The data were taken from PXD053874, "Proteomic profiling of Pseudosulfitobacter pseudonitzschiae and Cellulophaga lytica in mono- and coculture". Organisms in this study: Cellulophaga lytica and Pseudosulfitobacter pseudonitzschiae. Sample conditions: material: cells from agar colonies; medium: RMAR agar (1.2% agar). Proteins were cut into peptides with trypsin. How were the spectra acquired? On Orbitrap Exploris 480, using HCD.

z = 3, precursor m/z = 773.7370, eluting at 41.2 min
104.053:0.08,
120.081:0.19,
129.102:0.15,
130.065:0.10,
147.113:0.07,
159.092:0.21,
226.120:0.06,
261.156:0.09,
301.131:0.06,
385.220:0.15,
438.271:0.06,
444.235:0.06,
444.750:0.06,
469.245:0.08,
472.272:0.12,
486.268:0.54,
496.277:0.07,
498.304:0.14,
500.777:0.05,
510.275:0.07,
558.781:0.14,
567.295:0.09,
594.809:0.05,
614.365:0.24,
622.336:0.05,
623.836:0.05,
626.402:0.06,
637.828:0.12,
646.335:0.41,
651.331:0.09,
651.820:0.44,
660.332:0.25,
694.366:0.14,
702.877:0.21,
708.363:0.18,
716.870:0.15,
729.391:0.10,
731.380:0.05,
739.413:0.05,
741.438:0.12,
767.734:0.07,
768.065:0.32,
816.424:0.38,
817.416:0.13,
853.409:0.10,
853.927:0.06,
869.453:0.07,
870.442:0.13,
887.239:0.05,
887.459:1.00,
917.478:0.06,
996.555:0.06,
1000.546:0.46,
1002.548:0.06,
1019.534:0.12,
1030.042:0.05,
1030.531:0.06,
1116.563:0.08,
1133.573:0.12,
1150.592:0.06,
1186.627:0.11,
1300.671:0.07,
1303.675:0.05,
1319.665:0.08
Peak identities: 147.113 [y1] | 261.156 [y2] | 486.268 [y4] | 614.365 [y5] | 729.391 [y6] | 816.424 [y7] | 887.459 [y8] | 444.235 [y8++] | 1000.546 [y9] | 500.777 [y9++] | 1186.627 [y10] | 1300.671 [y11] | 385.220 [b3] | 498.304 [b4] | 626.402 [b5] | 741.438 [b6] | 444.750 [b7++] | 1019.534 [b8] | 510.275 [b8++] | 1133.573 [b9] | 567.295 [b9++] | 1319.665 [b10] | 660.332 [b10++] | 716.870 [b11++] | 917.478 [b15++] | 1030.042 [b17++] | 129.102 [y1-H2O] | 469.245 [y4-NH3] | 869.453 [y8-H2O] | 870.442 [y8-NH3] | 1116.563 [b9-NH3] | 558.781 [b9-NH3++] | 651.331 [b10-H2O++] | 651.820 [b10-NH3++] | 708.363 [b11-NH3++] | 767.734 [prec-H2O+++] | 768.065 [prec-NH3+++] | 226.120 [int PQ] | 301.131 [int NW] | 104.053 [Imm-M] | 120.081 [Imm-F] | 159.092 [Imm-W]
Candidate: RLDIKDFMNWIASDKPQNK
Conf.: 0.99
Calculated mass: 2318.1841 Da
Mass error: +2.2 ppm
Matched intensity: 77%
Cleavages seen: 15 of 18
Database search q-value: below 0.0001
Measured neutral mass: 2318.189 Da
Order not shown by the fragments: R1-D3, P16-Q17